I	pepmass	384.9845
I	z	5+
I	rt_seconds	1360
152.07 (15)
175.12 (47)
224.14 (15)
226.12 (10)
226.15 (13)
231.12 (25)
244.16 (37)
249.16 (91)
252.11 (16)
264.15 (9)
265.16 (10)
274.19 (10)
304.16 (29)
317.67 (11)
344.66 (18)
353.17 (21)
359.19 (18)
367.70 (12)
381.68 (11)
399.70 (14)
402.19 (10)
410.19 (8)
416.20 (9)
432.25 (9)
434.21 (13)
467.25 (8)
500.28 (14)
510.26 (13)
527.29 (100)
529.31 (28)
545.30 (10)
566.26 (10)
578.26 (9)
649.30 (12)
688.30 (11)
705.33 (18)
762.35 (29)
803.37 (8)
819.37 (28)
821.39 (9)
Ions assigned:
175.12	y1 +R
304.16	y2 +E
432.25	y3 +K
545.30	y4 +P(ox)
705.33	y5 +C(cam)
353.17	y5(2+)
762.35	y6 +G
381.68	y6(2+)
819.37	y7 +G
410.19	y7(2+)
527.29	y4-18
264.15	y4-18(2+)
688.30	y5-17
344.66	y5-17(2+)
249.16	a2
252.11	HN internal
Peptide candidates:
#1 YIADKHNM(ox)LGGC(cam)P(ox)KER: weak
Measured neutral mass: 1919.886 Da

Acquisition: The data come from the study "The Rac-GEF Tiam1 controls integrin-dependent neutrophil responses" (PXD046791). The sample is from Mus musculus. Conditions of this sample: material: neutrophils; treatment: fMLP; bait GST-Rac1-G15A; extract: GST-Rac1-G15A pull-down, high-pH reversed-phase fractions. Protein digestion was performed with trypsin. Fragmentation by HCD; spectra measured on Orbitrap Fusion Lumos.